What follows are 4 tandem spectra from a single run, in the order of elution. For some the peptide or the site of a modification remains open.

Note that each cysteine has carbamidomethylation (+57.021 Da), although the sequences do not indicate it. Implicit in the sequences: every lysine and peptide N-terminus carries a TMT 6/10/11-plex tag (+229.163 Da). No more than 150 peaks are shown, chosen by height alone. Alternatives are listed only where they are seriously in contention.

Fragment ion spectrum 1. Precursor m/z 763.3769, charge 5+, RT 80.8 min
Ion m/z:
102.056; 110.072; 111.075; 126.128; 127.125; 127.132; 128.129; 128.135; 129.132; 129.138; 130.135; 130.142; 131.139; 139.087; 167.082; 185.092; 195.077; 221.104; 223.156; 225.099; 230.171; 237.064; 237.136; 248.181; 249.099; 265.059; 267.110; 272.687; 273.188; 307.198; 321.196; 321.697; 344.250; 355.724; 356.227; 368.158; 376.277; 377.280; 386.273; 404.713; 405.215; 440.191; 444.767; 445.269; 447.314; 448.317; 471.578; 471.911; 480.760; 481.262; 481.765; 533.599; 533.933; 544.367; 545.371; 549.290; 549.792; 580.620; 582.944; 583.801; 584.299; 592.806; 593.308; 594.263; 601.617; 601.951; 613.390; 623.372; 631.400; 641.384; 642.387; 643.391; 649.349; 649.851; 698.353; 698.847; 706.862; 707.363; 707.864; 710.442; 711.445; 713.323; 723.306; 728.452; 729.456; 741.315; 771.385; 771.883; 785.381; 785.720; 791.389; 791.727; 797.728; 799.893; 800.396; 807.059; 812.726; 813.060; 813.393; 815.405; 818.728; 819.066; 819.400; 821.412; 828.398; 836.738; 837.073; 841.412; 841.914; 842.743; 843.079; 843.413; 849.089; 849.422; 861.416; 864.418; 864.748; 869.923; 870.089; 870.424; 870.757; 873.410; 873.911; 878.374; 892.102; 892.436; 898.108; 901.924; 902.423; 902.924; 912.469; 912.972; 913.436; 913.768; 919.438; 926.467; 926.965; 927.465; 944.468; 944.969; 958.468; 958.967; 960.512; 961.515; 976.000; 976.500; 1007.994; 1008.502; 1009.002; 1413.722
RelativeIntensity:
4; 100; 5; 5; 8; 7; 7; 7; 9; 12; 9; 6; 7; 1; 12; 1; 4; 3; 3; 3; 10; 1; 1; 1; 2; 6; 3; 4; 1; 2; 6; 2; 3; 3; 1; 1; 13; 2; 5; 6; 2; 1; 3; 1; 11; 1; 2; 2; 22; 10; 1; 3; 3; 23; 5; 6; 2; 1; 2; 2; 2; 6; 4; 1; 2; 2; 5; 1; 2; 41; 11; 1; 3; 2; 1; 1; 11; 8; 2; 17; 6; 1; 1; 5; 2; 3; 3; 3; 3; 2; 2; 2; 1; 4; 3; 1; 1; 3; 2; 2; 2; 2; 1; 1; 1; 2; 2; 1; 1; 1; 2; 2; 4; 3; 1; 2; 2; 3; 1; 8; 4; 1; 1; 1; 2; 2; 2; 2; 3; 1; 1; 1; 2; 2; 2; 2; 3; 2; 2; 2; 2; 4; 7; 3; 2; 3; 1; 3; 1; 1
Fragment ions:
- 376.277: y1
- 447.314: y2
- 544.367: y3
- 272.687: y3²⁺
- 404.713: y5²⁺
- 386.273: b1
- 960.512: b6
- 480.760: b6²⁺
- 549.290: b7²⁺
- 592.806: b8²⁺
- 649.349: b9²⁺
- 706.862: b10²⁺
- 471.578: b10³⁺
- 771.385: b11²⁺
- 799.893: b12²⁺
- 533.599: b12³⁺
- 873.410: b13²⁺
- 901.924: b14²⁺
- 601.617: b14³⁺
- 958.468: b15²⁺
- 1007.994: b16²⁺
- 818.728: b20³⁺
- 613.390: y4-H3PO4
- 307.198: y4-H3PO4²⁺
- 710.442: y5-H3PO4
- 791.389: y5-NH3
- 355.724: y5-H3PO4²⁺
- 583.801: b8-H2O²⁺
- 698.353: b10-NH3²⁺
- 225.099: int(HS)
- 237.064: int(PS[Phospho]-CO)
- 237.136: int(VH)
- 249.099: int(EH-H2O)
- 265.059: int(PS[Phospho])
- 267.110: int(EH)
- 368.158: int(TEH)
- 440.191: int(HSNT)
- 102.056: E immonium
- 110.072: H immonium
- 230.171: whole tag
- 126.128: reporter ion
- 127.125: reporter ion
- 127.132: reporter ion
- 128.129: reporter ion
- 128.135: reporter ion
- 129.132: reporter ion
- 129.138: reporter ion
- 130.135: reporter ion
- 130.142: reporter ion
- 131.139: reporter ion
- 111.075: H immonium 13C
- 273.188: y3²⁺ 13C
- 356.227: y5-H3PO4²⁺ 13C
- 377.280: y1 13C
- 405.215: y5²⁺ 13C
- 448.317: y2 13C
- 471.911: b10³⁺ 13C
- 481.262: b6²⁺ 13C
- 481.765: b6²⁺ 13C2
- 533.933: b12³⁺ 13C
- 545.371: y3 13C
- 549.792: b7²⁺ 13C
- 584.299: b8-H2O²⁺ 13C
- 593.308: b8²⁺ 13C
- 601.951: b14³⁺ 13C
- 649.851: b9²⁺ 13C
- 707.363: b10²⁺ 13C
- 707.864: b10²⁺ 13C2
- 711.445: y5-H3PO4 13C
- 771.883: b11²⁺ 13C
- 800.396: b12²⁺ 13C
- 819.066: b20³⁺ 13C
- 819.400: b20³⁺ 13C2
- 873.911: b13²⁺ 13C
- 902.423: b14²⁺ 13C
- 902.924: b14²⁺ 13C2
- 958.967: b15²⁺ 13C
- 961.515: b6 13C
- 1008.502: b16²⁺ 13C
- 1009.002: b16²⁺ 13C2
Possible sequences: {"RPFTNDHSLDEGM[Oxidation]GLVHSNTATEHIPS[Phospho]PAK": "fairly high, 95%"}
Modified residues: oxidation on M13 and phosphorylation on S27; Share of listed intensity explained: 70%

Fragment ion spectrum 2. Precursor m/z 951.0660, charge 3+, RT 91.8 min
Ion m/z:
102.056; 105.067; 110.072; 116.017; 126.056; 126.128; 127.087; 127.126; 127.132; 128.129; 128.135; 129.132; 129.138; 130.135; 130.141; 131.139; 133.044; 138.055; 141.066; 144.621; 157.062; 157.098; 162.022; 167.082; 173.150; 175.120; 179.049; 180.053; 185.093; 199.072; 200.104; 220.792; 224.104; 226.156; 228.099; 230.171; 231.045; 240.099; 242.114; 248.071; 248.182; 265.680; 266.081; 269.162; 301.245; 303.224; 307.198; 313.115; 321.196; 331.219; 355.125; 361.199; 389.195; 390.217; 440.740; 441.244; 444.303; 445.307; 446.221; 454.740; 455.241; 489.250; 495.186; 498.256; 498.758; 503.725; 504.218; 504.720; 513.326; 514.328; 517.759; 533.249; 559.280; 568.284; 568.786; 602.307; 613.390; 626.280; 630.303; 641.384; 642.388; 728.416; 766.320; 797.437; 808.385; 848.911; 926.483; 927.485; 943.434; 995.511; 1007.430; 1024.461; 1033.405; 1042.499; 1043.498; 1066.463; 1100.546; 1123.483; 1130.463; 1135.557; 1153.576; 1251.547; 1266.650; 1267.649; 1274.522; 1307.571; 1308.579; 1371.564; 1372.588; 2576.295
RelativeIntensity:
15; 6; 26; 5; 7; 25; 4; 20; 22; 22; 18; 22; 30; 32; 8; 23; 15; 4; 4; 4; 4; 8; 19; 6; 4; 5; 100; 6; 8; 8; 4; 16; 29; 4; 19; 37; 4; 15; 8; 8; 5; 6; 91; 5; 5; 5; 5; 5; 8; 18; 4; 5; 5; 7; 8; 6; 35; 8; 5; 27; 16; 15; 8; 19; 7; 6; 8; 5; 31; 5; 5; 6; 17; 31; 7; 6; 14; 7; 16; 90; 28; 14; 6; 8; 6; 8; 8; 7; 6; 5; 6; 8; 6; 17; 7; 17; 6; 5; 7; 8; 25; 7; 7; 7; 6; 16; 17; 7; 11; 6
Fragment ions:
- 179.049: y1
- 266.081: y2
- 1033.405: y9
- 1130.463: y10
- 1274.522: y12
- 1371.564: y13
- 331.219: b1
- 444.303: b2
- 248.071: y2-H2O
- 1066.463: y10-CH4SO
- 1123.483: y11-CH4SO
- 1307.571: y13-CH4SO
- 513.326: b3-H3PO4
- 641.384: b4-H3PO4
- 728.416: b5-H3PO4
- 808.385: b5-H2O
- 1024.461: b7-H3PO4
- 303.224: a1
- 224.104: int(PSG-H2O)
- 242.114: int(PSG)
- 389.195: int(PPGH)
- 102.056: E immonium
- 110.072: H immonium
- 133.044: C(cam) immonium
- 230.171: whole tag
- 126.128: reporter ion
- 127.126: reporter ion
- 127.132: reporter ion
- 128.129: reporter ion
- 128.135: reporter ion
- 129.132: reporter ion
- 129.138: reporter ion
- 130.135: reporter ion
- 130.141: reporter ion
- 131.139: reporter ion
- 180.053: y1 13C
- 445.307: b2 13C
- 514.328: b3-H3PO4 13C
- 642.388: b4-H3PO4 13C
- 1308.579: y13-CH4SO 13C
Possible sequences: {"TLS[Phospho]QSS[Phospho]ESGTLPSGPPGHTM[Oxidation]EVSC": "medium, 65%", "TLS[Phospho]QSSES[Phospho]GTLPSGPPGHTM[Oxidation]EVSC": "very low, 20%", "TLS[Phospho]QSSESGT[Phospho]LPSGPPGHTM[Oxidation]EVSC": "very low, 10%"}
Too few site-determining ions to place the modification firmly.

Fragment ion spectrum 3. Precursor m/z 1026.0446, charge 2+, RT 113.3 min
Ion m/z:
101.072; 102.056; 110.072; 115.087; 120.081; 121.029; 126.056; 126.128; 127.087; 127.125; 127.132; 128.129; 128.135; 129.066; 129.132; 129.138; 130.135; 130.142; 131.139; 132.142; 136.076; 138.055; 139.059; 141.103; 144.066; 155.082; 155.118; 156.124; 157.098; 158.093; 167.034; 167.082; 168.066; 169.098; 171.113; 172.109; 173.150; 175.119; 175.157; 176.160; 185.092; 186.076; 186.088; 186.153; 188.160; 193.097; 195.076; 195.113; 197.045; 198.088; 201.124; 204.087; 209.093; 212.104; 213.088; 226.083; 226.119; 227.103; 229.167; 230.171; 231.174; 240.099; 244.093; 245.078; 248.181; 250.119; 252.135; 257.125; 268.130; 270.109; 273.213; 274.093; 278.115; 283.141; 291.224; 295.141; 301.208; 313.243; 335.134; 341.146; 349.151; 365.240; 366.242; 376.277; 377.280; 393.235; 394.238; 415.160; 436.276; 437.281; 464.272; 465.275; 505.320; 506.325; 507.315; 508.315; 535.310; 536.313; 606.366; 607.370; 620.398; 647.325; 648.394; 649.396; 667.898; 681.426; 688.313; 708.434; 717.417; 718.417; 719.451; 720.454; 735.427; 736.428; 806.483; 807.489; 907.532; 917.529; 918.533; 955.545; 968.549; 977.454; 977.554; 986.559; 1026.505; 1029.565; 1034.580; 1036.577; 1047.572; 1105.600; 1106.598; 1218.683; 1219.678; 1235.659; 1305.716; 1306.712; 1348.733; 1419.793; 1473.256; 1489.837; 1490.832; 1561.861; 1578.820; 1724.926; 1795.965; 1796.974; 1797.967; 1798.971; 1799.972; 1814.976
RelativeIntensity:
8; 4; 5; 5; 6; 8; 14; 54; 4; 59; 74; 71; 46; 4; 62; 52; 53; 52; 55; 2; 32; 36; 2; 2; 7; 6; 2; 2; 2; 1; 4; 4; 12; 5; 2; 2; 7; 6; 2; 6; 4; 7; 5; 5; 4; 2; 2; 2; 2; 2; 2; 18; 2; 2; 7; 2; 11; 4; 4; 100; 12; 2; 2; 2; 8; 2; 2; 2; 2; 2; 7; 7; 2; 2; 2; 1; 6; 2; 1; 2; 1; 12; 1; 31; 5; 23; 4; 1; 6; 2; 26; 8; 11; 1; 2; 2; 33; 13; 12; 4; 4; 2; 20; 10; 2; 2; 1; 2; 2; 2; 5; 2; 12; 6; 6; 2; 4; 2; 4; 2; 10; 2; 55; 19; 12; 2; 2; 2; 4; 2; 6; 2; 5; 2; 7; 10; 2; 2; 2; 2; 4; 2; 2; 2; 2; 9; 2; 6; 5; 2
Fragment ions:
- 376.277: y1
- 505.320: y2
- 606.366: y3
- 719.451: y4
- 806.483: y5
- 907.532: y6
- 1036.577: y7
- 393.235: b1
- 464.272: b2
- 535.310: b3
- 648.394: b4
- 735.427: b5
- 1105.600: y8-H3PO4
- 1218.683: y9-H3PO4
- 1305.716: y10-H3PO4
- 1489.837: y12-H3PO4
- 717.417: b5-H2O
- 917.529: b7-H3PO4
- 365.240: a1
- 436.276: a2
- 507.315: a3
- 620.398: a4
- 102.056: E immonium
- 136.076: Y immonium
- 230.171: whole tag
- 126.128: reporter ion
- 127.125: reporter ion
- 127.132: reporter ion
- 128.129: reporter ion
- 128.135: reporter ion
- 129.132: reporter ion
- 129.138: reporter ion
- 130.135: reporter ion
- 130.142: reporter ion
- 131.139: reporter ion
- 132.142: reporter ion 13C
- 231.174: whole tag 13C
- 366.242: a1 13C
- 377.280: y1 13C
- 394.238: b1 13C
- 437.281: a2 13C
- 465.275: b2 13C
- 506.325: y2 13C
- 508.315: a3 13C
- 536.313: b3 13C
- 607.370: y3 13C
- 649.396: b4 13C
- 718.417: b5-H2O 13C
- 720.454: y4 13C
- 736.428: b5 13C
- 807.489: y5 13C
- 1306.712: y10-H3PO4 13C
Possible sequences: {"YAALSLS[Phospho]ETSLTEK": "high, 98%"}
Modified residues: phosphorylation on S7; Share of listed intensity explained: 68%

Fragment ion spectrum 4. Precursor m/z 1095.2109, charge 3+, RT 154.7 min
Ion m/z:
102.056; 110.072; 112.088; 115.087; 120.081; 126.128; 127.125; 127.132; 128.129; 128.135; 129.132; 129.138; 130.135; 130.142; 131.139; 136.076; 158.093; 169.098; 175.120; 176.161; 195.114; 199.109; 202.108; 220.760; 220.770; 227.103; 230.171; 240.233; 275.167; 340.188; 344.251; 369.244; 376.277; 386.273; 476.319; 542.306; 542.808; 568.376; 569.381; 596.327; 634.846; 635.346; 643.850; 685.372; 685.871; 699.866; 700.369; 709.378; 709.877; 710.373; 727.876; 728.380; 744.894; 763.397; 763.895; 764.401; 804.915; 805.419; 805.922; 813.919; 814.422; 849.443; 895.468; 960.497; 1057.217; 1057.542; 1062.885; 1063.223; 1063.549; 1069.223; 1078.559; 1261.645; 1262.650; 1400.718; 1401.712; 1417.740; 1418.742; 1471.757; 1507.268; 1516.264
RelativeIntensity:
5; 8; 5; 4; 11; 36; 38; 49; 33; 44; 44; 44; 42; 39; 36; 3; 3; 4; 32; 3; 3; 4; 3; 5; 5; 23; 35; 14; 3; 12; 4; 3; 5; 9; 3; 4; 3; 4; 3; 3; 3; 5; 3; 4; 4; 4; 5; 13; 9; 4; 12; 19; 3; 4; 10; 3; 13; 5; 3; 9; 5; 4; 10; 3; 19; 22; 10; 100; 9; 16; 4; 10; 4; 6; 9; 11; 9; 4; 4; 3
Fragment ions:
- 175.120: y1
- 275.167: y4²⁺
- 1078.559: y9
- 596.327: y10²⁺
- 1417.740: y12
- 709.378: y12²⁺
- 744.894: y13²⁺
- 386.273: b1
- 158.093: y1-NH3
- 1400.718: y12-NH3
- 700.369: y12-H2O²⁺
- 1471.757: y13-NH3
- 568.376: b3-H3PO4
- 542.306: b8-H3PO4²⁺
- 634.846: b10-H3PO4²⁺
- 727.876: b12-H3PO4²⁺
- 763.397: b13-H3PO4²⁺
- 813.919: b14-H3PO4²⁺
- 849.443: b15-H3PO4²⁺
- 340.188: int(PEL)
- 102.056: E immonium
- 112.088: R-NH3 immonium
- 120.081: F immonium
- 230.171: whole tag
- 126.128: reporter ion
- 127.125: reporter ion
- 127.132: reporter ion
- 128.129: reporter ion
- 128.135: reporter ion
- 129.132: reporter ion
- 129.138: reporter ion
- 130.135: reporter ion
- 130.142: reporter ion
- 131.139: reporter ion
- 542.808: b8-H3PO4²⁺ 13C
- 635.346: b10-H3PO4²⁺ 13C
- 709.877: y12²⁺ 13C
- 710.373: y12²⁺ 13C2
- 728.380: b12-H3PO4²⁺ 13C
- 814.422: b14-H3PO4²⁺ 13C
- 1401.712: y12-NH3 13C
- 1418.742: y12 13C
Possible sequences: {"RLS[Phospho]LESEGANEGATAAPELSALEEAFRR": "low, 55%", "RLSLES[Phospho]EGANEGATAAPELSALEEAFRR": "very low, 35%"}
Too few site-determining ions to place the modification firmly.

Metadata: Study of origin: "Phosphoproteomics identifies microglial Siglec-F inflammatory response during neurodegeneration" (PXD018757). Organism(s): Mus musculus. Phosphoproteomics of mouse models of neurodegeneration (CK-p25, 5XFAD, Tau P301S) in hippocampus and cortex, compared with wild-type or control mice. TMT-multiplexed peptides were enriched for phosphotyrosine, MAPK/CDK substrate motifs or global phosphopeptides. Digestion of the proteins employed trypsin. The spectra were recorded with HCD fragmentation.